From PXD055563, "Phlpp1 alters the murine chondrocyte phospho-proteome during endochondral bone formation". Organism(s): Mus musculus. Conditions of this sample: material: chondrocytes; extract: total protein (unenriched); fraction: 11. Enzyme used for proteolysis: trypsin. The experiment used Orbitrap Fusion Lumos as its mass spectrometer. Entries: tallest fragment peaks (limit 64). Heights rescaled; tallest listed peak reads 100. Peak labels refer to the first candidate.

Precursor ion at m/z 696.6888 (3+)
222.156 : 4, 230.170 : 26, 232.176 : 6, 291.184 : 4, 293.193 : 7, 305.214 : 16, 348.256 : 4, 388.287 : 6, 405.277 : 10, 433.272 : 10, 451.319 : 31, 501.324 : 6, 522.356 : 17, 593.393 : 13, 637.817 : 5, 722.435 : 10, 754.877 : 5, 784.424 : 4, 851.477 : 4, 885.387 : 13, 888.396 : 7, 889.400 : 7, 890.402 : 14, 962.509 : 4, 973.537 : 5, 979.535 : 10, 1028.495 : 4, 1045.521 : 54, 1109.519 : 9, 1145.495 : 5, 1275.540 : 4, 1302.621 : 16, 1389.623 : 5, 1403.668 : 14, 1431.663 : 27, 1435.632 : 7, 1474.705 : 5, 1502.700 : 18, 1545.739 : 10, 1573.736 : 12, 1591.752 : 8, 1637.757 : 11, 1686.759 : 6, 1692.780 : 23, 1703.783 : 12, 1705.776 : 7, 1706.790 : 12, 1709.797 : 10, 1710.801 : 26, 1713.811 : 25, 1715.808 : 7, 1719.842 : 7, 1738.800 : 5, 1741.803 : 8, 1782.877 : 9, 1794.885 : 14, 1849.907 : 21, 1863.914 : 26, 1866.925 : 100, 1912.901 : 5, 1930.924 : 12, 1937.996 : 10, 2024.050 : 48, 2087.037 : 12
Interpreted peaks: 451.319 (y1); 522.356 (y2); 593.393 (y3); 722.435 (y4); 851.477 (y5); 979.535 (y6); 754.877 (y10^2+); 433.272 (b1); 1109.519 (b6); 962.509 (y6-NH3); 1045.521 (b6-CH4SO); 1302.621 (b8-CH4SO); 1431.663 (b9-CH4SO); 1502.700 (b10-CH4SO); 1573.736 (b11-CH4SO); 405.277 (a1); 305.214 (whole tag)
ID: [+304.2071]-QM[+15.9949]REEDQEEAAK[+304.2071]
ID confidence: 0.99
Mods: a TMTpro tag on the N-terminus, oxidation on M2 and a TMTpro tag on K12
Elemental formula: C73[13C]14H144N20[15N]4O32S
Monoisotopic mass: 2087.0450 Da
Bond coverage: 8 of 11
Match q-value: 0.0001
Taxon: Mus musculus
Order taken from the database: R3-D6